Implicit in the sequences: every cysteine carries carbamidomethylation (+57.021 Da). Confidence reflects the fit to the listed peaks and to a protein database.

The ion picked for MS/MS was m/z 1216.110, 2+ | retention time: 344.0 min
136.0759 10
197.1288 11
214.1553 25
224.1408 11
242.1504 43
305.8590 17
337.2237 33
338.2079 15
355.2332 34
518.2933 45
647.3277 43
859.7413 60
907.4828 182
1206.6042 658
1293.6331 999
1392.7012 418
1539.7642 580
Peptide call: QILYGTTDFVSPSDFLEELTR - probable
Chemical formula: C110H167N25O37
Share of listed intensity explained: 97%
Cleavages seen: 9 of 20
Organism: Toxoplasma gondii
Peak identities:
136.0759 10 imm Y
197.1288 11 ?
214.1553 25 a(2)
224.1408 11 b(2)-H2O
242.1504 43 b(2)
305.8590 17 ?
337.2237 33 b(3)-H2O
338.2079 15 b(3)-NH3
355.2332 34 b(3)
518.2933 45 b(4)
647.3277 43 y(5)
859.7413 60 ?
907.4828 182 y(7)
1206.6042 658 y(10)
1293.6331 999 y(11)
1392.7012 418 y(12)
1539.7642 580 y(13)

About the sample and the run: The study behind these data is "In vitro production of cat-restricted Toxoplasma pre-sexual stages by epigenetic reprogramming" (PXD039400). The study's record names Homo sapiens and Toxoplasma gondii RH. The sample: strain: RH AP2XII-1 mAID / AP2XI-2 mAID; material: infected human foreskin fibroblast cells; genotype: AP2XII-1 and AP2XI-2 conditional double knockdown (auxin-inducible degron); treatment: indole-3-acetic acid (AP2 depletion); time: 48 h; medium: DMEM with 10% fetal bovine serum. Proteolysis: trypsin. Mass spectrometer used: Q Exactive HF.